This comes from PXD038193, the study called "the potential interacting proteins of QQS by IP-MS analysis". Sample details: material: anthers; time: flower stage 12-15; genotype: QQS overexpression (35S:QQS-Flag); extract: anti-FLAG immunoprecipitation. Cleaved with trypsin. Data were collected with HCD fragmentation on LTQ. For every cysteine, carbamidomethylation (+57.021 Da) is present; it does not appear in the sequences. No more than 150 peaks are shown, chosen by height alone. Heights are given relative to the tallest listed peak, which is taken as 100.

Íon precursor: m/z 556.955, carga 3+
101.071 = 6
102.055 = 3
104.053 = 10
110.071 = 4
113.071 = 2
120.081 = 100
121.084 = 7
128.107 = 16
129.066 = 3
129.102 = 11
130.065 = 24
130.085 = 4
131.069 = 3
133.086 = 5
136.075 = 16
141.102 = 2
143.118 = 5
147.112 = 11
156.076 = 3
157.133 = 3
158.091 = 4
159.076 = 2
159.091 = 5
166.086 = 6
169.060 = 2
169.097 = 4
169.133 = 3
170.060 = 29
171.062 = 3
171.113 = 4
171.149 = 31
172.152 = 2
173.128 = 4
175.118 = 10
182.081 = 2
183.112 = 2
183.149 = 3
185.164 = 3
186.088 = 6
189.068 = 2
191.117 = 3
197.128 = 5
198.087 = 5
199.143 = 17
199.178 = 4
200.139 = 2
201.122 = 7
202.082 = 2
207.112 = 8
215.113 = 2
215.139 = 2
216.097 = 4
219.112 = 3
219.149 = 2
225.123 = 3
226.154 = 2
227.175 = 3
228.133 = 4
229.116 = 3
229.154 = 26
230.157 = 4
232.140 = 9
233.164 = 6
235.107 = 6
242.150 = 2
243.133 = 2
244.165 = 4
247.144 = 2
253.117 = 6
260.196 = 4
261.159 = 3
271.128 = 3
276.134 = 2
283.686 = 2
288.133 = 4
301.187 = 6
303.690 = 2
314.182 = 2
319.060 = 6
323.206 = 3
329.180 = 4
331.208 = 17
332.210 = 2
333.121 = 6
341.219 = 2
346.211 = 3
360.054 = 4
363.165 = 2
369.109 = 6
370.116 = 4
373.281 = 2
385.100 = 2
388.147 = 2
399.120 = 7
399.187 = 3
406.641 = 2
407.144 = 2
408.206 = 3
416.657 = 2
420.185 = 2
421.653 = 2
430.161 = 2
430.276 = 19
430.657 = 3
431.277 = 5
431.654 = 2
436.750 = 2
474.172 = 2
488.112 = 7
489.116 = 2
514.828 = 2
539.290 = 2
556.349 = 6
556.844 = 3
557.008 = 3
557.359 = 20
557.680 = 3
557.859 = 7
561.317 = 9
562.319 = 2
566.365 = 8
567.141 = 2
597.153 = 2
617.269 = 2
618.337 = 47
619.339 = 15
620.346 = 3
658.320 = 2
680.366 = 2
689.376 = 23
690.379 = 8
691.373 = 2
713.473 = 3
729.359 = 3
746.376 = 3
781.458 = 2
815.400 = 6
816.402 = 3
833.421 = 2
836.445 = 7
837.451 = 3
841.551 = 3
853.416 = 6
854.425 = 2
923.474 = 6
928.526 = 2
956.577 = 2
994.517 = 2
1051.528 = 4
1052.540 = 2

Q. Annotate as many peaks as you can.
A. y1 175.118 | y2 232.140 | y3 331.208 | y4 430.276 | y5 561.317 | y6 618.337 | y7 689.376 | y8 836.445 | y9 923.474 | y10 994.517 | b2 199.143 | b3 346.211 | b8 746.376 | b9 833.421 | y1-17 158.091 | y2-17 215.113 | y3-17 314.182 | b7-17 658.320 | b8-17 729.359 | b9-18 815.400 | a2 171.149 | AG-28 internal 101.071 | AG internal 129.066 | AS internal 159.076 | NA internal 186.088 | GM internal 189.068 | FA-28 internal 191.117 | GAS-18 internal 198.087 | SN internal 202.082 | FS-28 internal 207.112 | GAS internal 216.097 | FA internal 219.112 | VF-28 internal 219.149 | FS internal 235.107 | VF internal 247.144 | FAG internal 276.134 | GASF internal 363.165 | FSNA internal 420.185 | immonium M 104.053 | immonium F 120.081 | immonium F iso1 121.084 | a2 iso1 172.152 | y3 iso1 332.210 | y4 iso1 431.277 | y5 iso1 562.319 | y6 iso1 619.339 | y6 iso2 620.346 | y7 iso1 690.379 | b9-18 iso1 816.402 | y8 iso1 837.451

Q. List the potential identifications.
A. VVFSNAGASFAGMVVGR
Conf.: 99%
Alternatives: none